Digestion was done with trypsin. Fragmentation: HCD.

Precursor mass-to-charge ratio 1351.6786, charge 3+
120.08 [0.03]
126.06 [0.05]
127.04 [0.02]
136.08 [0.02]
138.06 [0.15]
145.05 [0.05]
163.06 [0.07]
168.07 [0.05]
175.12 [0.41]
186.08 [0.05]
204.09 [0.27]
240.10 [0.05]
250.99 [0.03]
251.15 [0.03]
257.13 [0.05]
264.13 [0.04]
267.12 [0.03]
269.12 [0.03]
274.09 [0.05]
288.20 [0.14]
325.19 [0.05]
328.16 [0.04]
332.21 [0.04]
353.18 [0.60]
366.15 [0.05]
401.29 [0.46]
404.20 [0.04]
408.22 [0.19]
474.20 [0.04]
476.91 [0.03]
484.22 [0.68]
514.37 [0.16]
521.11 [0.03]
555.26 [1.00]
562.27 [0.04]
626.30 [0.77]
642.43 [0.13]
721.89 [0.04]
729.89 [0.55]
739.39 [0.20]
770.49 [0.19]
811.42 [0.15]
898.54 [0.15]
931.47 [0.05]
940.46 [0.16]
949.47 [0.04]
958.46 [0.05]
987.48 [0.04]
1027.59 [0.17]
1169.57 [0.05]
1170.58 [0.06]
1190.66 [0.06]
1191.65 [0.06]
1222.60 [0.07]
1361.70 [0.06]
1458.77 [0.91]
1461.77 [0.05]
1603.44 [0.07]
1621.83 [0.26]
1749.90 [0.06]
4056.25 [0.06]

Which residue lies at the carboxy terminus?
Arginine (R)

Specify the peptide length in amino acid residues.
The peptide is 35 residues long.

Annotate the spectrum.
mz,ion
175.12,y1
288.20,y2
401.29,y3
514.37,y4
642.43,y5
770.49,y6
898.54,y7
1027.59,y8
1190.66,y9
1458.77,y12
729.89,y12^2
1621.83,y13
811.42,y13^2
1749.90,y14
240.10,b2
353.18,b3
484.22,b4
555.26,b5
626.30,b6
739.39,b7
940.46,b9
1169.57,b11
1222.60,b12-18
325.19,a3
257.13,int QQ
269.12,int PGN
328.16,int AQQ
120.08,immonium F
136.08,immonium Y
1170.58,b11+i

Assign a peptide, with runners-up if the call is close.
(pyro)-QQIMAALNSQTAVQFQQYAAQQYPGNYEQQQILIR, 99%

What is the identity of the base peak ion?
The ion observed at m/z 555.26 is b5. It represents the first 5 residues (QQIMA), charge 1+.

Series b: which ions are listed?
b2, b3, b4, b5, b6, b7, b9 and b11.

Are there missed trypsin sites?
Zero.